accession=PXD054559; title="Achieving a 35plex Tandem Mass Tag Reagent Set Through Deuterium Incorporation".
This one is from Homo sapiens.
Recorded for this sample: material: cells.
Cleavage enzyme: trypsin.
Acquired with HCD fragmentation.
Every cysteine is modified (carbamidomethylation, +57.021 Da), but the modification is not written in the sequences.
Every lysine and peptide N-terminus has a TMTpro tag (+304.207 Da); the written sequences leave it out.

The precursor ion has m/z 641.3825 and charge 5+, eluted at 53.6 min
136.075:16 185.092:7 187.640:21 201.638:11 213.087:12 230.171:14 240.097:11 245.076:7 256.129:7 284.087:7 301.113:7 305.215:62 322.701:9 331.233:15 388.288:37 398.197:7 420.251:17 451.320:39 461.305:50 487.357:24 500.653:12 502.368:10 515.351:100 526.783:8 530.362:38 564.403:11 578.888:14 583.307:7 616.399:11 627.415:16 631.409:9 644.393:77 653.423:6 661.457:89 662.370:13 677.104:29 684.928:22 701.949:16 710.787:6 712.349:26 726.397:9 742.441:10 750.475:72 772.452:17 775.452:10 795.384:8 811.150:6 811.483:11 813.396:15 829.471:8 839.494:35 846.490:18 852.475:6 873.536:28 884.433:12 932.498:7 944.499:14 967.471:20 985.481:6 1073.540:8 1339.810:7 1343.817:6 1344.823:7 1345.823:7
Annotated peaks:
ion	m/z
y1 +K	451.32
y2 +L	564.40
y3 +P	661.46
y3++	331.23
y5 +PD	873.54
y6++ +K	653.42
y7++ +P	701.95
y8++ +P	750.48
y8+++	500.65
y10+++ +PK	677.10
y11+++ +T	710.79
y14+++ +GDE	811.15
b2 +PL	515.35
b3 +E	644.39
b4 +Q	772.45
b5 +G	829.47
b6 +D	944.50
b7 +E	1073.54
b10++ +TPK	852.48
a2	487.36
a3	616.40
int. PD-CO	185.09
int. PD	213.09
int. DE	245.08
int. QGD	301.11
int. PK-CO	502.37
int. PK	530.36
int. PKP	627.42
int. TPK	631.41
int. PKPD	742.44
int. PPKPD	839.49
intact tag	305.22
y14+++ 13C	811.48
Possible sequences:
#1 PLEQGDETPKPPKPDPLK 99%
PTMs: only the fixed ones | Precursor error: +0.2 ppm | Intensity explained: 66% | Backbone bonds with an ion: 14 of 17 | Source protein: Protein PRRC2A (PRRC2A, P48634) | Position in protein: 968-985 | Taxon: Homo sapiens | Observed mass: 3201.876 Da | Residues whose order the peaks leave open: P1-L2, P9-K10, P14-D15